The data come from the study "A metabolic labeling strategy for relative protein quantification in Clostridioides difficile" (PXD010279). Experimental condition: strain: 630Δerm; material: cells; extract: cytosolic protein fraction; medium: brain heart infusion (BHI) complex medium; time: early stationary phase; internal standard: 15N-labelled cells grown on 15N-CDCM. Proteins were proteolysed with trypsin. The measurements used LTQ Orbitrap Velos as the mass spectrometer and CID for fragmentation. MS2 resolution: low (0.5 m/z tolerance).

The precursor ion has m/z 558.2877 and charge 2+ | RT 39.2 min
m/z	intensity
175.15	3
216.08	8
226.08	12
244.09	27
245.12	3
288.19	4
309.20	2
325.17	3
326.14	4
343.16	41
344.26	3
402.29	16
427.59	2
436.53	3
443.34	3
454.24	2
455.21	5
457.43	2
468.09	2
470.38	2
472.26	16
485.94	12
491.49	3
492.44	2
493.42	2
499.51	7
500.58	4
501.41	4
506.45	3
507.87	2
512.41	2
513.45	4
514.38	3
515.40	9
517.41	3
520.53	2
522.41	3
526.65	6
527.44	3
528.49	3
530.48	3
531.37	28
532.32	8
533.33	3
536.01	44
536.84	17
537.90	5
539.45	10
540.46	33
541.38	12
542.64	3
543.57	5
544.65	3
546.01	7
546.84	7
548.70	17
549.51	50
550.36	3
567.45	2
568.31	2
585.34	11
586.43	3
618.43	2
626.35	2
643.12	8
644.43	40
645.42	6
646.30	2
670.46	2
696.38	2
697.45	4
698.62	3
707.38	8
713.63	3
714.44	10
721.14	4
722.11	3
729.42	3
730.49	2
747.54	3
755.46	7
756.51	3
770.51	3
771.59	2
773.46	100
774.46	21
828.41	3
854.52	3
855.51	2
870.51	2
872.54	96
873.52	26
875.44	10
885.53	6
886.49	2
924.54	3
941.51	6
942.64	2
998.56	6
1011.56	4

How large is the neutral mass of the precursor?
1114.561 Da, from (m/z − 1.00728) × 2.

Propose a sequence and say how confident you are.
NEVELENIR (0.99)

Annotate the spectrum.
175.15 (y1); 216.08 (a2); 226.08 (b2-H2O); 244.09 (b2); 288.19 (y2); 325.17 (b3-H2O); 326.14 (b3-NH3); 343.16 (b3); 402.29 (y3); 454.24 (b4-H2O); 455.21 (b4-NH3); 472.26 (b4); 531.37 (y4); 532.32 (y4 13C); 549.51 (precursor-H2O^2+); 585.34 (b5); 586.43 (b5 13C); 644.43 (y5); 645.42 (y5 13C); 696.38 (b6-H2O); 697.45 (b6-NH3); 714.44 (b6); 755.46 (y6-H2O); 773.46 (y6); 774.46 (y6 13C); 828.41 (b7); 854.52 (y7-H2O); 872.54 (y7); 873.52 (y7 13C); 924.54 (b8-NH3); 941.51 (b8); 942.64 (b8 13C)